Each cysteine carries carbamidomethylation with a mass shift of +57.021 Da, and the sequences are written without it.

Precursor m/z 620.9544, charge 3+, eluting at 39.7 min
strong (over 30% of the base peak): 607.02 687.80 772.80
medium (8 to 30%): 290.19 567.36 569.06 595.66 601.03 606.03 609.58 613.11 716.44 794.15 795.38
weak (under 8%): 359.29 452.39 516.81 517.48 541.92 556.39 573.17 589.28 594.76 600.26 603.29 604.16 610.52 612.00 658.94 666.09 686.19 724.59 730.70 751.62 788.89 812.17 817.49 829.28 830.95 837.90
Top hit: [+43.0058]-TQSKPEDEADEWARR
Confidence: 20%
Could also be: TQSK[+43.0058]PEDEADEWARR (15%)
The peaks do not settle the modification site.
Ion assignments for the leading candidate: {"687.80": "y11(2+)", "829.28": "b7", "516.81": "y8(2+)", "751.62": "y12(2+)", "452.39": "y7(2+)"}

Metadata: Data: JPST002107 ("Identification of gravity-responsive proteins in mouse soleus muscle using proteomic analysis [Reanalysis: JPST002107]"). Origin (species): Mus musculus. Sample conditions: strain: C57BL/6J; material: soleus muscle; treatment: hindlimb unloading. Proteolysis: trypsin. The peptides were measured on LTQ Orbitrap Elite. Low-resolution MS/MS; allow 0.5 m/z on fragment masses.